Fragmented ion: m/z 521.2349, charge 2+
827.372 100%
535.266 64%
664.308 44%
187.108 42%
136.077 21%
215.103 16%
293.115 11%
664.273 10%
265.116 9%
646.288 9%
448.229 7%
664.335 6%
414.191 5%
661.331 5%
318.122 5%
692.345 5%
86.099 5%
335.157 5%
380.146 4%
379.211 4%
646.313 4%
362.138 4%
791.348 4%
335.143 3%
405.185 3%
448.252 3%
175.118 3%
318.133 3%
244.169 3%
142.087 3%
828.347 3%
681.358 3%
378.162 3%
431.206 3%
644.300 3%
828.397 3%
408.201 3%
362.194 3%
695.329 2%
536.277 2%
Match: DVYESLC[Carbamidomethyl]R (confidence 99%)
PTMs: carbamidomethylation on C7 | Formula: C43H68N12O16S | Calculated mass: 1040.4597 Da | Precursor mass error: -4.3 ppm | Matched intensity: 83% | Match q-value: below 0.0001 | From protein: Prolyl 4-hydroxylase subunit alpha-2 (P4HA2, O15460) | Protein's organism: Homo sapiens | Observed mass: 1040.455 Da
Fragment assignments: 86.099 -> imm L/I, 136.077 -> imm Y, 175.118 -> y1, 187.108 -> a2, 215.103 -> b2, 265.116 -> internal YE-CO, 293.115 -> internal YE, 318.122 -> y2-NH3, 335.143 -> y2, 362.138 -> internal YES-H2O, 378.162 -> b3, 380.146 -> internal YES, 405.185 -> y6-H2O++, 414.191 -> y6++, 431.206 -> y3-NH3, 448.229 -> y3, 535.266 -> y4, 646.288 -> y5-H2O, 664.308 -> y5, 827.372 -> y6

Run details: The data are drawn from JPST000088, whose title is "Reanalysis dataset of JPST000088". This sample is of Homo sapiens origin. The enzyme used for digestion was trypsin. Instrument used: TripleTOF 5600.